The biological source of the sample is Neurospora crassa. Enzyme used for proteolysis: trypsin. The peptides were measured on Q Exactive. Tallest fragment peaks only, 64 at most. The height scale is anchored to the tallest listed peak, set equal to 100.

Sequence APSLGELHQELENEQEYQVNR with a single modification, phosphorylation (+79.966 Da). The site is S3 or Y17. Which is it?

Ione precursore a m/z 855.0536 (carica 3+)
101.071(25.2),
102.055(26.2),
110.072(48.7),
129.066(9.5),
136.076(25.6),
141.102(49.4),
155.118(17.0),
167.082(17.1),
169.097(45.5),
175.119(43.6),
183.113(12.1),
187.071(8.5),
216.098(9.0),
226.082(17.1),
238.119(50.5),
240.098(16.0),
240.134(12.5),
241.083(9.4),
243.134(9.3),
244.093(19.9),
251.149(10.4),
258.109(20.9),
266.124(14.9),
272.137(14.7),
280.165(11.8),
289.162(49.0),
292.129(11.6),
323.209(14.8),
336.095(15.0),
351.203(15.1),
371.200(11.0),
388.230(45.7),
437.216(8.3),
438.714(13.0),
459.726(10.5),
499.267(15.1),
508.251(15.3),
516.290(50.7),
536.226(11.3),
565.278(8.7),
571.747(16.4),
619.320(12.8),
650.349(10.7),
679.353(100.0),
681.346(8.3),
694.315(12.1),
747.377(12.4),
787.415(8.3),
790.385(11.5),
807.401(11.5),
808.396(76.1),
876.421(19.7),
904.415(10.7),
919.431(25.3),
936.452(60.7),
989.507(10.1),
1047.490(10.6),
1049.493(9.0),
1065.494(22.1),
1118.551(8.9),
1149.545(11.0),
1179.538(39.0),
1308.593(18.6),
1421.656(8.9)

Supporting ion data: y5 at 679.353, y6 at 808.396 and y7 at 936.452. Fit: S3, not Y17. The modification lies on S3, hence APS(ph)LGELHQELENEQEYQVNR.

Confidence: 99%
Marked peaks: y5 = 679.353, y6 = 808.396, y7 = 936.452, y4 = 516.290, b3-H3PO4 = 238.119, a2 = 141.102, y2 = 289.162, immonium H = 110.072, y3 = 388.230, b2 = 169.097, y1 = 175.119, y9 = 1179.538, immonium E = 102.055, immonium Y = 136.076, y7-NH3 = 919.431, immonium Q = 101.071, y8 = 1065.494, int QE = 258.109, int EN = 244.093, int EN-H2O = 226.082, b10(2+) = 571.747, int QE-H2O = 240.098, int ELHQ = 508.251, b4-H3PO4 = 351.203, y4-NH3 = 499.267, b3 = 336.095, int HQ = 266.124, y2-NH3 = 272.137, int YQ = 292.129, y6-H2O = 790.385, y3-NH3 = 371.200, b7-H3PO4 = 650.349, y8-H2O = 1047.490, y7-H2O(2+) = 459.726, int LH = 251.149, int EL = 243.134, int EN-CO = 216.098, y11 = 1421.656, int GE = 187.071, b8-H3PO4 = 787.415, int GELH = 437.216